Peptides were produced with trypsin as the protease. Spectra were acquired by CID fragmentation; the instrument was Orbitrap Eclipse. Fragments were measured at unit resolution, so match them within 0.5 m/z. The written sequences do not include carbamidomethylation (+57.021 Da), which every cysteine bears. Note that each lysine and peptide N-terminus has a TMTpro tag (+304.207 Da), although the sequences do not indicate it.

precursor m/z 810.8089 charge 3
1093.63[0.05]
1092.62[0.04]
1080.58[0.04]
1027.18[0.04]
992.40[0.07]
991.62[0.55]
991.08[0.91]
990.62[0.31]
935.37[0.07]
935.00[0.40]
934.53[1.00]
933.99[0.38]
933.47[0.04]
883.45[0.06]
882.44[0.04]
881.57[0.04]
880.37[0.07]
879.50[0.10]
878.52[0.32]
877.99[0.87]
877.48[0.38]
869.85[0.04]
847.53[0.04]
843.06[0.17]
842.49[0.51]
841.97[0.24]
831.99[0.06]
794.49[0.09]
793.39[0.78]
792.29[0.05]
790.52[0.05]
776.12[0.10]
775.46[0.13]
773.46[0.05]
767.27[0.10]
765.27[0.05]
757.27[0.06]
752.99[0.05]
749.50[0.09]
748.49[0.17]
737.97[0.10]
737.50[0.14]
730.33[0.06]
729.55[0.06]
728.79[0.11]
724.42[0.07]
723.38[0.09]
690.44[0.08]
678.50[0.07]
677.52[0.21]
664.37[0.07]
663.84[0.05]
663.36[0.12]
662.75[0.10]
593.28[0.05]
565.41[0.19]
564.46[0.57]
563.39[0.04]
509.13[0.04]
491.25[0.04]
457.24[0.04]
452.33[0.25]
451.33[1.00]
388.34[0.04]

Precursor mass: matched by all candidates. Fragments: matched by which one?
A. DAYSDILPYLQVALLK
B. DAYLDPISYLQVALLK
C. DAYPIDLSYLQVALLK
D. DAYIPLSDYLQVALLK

The answer is B, DAYLDPISYLQVALLK. b and y ions matched to peaks: 6 for A, 10 for B, 7 for C and 7 for D.

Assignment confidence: 99%
What each peak is: y1 = 451.33, y1 13C = 452.33, b2 = 491.25, y2 = 564.46, y2 13C = 565.41, y3 = 677.52, y3 13C = 678.50, b10²⁺ = 728.79, y4 = 748.49, y4 13C = 749.50, b4 = 767.27, y11²⁺ = 775.46, b12²⁺ = 841.97, y5 = 847.53, b13²⁺ = 877.48, b14²⁺ = 933.99, b15²⁺ = 990.62, b7 = 1092.62